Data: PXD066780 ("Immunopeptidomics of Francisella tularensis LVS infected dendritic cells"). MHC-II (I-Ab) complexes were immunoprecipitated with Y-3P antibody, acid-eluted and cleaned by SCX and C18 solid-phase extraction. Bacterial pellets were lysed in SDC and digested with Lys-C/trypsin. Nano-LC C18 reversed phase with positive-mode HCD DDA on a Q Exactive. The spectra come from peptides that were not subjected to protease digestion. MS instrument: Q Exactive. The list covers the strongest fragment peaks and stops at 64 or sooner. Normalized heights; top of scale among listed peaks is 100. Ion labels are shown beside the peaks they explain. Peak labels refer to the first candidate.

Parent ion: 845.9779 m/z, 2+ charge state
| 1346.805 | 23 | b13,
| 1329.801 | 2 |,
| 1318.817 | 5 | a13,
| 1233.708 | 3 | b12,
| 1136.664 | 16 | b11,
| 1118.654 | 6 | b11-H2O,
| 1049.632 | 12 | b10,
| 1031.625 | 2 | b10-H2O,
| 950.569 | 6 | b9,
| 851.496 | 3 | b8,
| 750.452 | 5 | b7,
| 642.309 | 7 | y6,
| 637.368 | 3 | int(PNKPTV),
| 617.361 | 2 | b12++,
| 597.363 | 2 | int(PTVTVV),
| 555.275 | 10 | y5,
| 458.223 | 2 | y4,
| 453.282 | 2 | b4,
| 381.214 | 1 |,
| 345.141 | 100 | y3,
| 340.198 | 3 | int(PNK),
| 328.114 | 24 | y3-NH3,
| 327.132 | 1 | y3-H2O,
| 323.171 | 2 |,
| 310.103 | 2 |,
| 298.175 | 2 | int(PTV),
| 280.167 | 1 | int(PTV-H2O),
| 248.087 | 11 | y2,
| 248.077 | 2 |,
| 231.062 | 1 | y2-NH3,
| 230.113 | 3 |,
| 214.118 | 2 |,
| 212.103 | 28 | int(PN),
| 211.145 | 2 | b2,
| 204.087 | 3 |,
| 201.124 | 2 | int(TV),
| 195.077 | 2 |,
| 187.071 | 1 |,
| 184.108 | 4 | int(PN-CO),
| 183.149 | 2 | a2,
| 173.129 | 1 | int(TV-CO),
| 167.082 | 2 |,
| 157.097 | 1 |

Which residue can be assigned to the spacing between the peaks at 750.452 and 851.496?
For a gap of 101.044, the match is threonine (T), with residue mass 101.048.

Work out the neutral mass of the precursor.
1689.941 Da, calculated as (m/z − 1.00728) × 2.

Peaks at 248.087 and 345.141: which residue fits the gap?
Peak-to-peak difference 97.054; matches proline (P), residue mass 97.053.

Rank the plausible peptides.
LPNKPTVTVVSPLPND [90%]

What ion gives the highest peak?
m/z 345.141 = y3; the last 3 residues (PND), charge 1+.

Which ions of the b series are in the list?
b2, b4, b7, b8, b9, b10, b11, b12 and b13.